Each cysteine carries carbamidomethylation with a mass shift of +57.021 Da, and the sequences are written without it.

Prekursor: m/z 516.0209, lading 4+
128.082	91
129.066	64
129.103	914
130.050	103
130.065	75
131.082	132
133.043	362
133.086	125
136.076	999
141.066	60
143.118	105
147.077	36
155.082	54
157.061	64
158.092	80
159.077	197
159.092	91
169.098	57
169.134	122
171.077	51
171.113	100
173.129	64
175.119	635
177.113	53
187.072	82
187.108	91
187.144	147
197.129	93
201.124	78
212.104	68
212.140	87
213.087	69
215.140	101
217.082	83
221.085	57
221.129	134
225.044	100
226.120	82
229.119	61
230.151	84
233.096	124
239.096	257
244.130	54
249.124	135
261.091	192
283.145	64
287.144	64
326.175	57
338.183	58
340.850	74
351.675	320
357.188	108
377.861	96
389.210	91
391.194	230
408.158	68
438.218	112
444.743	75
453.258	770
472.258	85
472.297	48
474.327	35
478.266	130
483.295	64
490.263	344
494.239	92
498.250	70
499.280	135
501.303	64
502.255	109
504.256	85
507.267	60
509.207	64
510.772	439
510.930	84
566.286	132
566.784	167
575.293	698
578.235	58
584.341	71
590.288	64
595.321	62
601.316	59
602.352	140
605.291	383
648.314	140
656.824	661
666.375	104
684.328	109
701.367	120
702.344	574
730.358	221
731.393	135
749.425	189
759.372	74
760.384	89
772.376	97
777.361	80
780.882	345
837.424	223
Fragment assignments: 131.082 [a2]; 136.076 [imm. Y]; 141.066 [b2-H2O]; 158.092 [y1-NH3]; 159.077 [b2]; 175.119 [y1]; 187.144 [internal IT-CO]; 197.129 [internal IT-H2O]; 212.140 [internal TK-H2O]; 215.140 [internal IT]; 221.129 [internal TF-CO]; 230.151 [internal TK]; 244.130 [internal DK]; 249.124 [internal TF]; 340.850 [y8³⁺]; 389.210 [y6²⁺]; 438.218 [y10³⁺]; 444.743 [y7-NH3²⁺]; 453.258 [y7²⁺]; 483.295 [b5-H2O]; 499.280 [y4-NH3]; 501.303 [b5]; 502.255 [y8-NH3²⁺]; 510.772 [y8²⁺]; 566.286 [y9-H2O²⁺]; 566.784 [y9-NH3²⁺]; 575.293 [y9²⁺]; 584.341 [b6-H2O]; 601.316 [y14³⁺]; 602.352 [b6]; 648.314 [y10-NH3²⁺]; 656.824 [y10²⁺]; 730.358 [y11²⁺]; 749.425 [b7]; 760.384 [y6-NH3]; 772.376 [y12-NH3²⁺]; 780.882 [y12²⁺]
Best match: TGTKITFYEDKNFQGRR, confident
Calculated mass: 2060.0439 Da
Mass error: +5.1 ppm
Explained intensity: 50%
Stretches of unproven order: T1-G2, K4-I5, N12-R16

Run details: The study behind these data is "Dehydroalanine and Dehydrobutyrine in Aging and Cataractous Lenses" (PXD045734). The biological source of the sample is Homo sapiens. The study quantifies dehydroalanine and dehydrobutyrine modifications on human lens proteins as a function of donor age and age-related nuclear cataract. Lenses from donors of different age groups, with or without cataract, were dissected into regions and fractionated by solubility before label-free proteomics. The sample: material: lens fiber cells; extract: urea-insoluble fraction; lens region: inner nucleus. Digestion: trypsin. The instrument in this experiment was Q Exactive; ions were fragmented by HCD.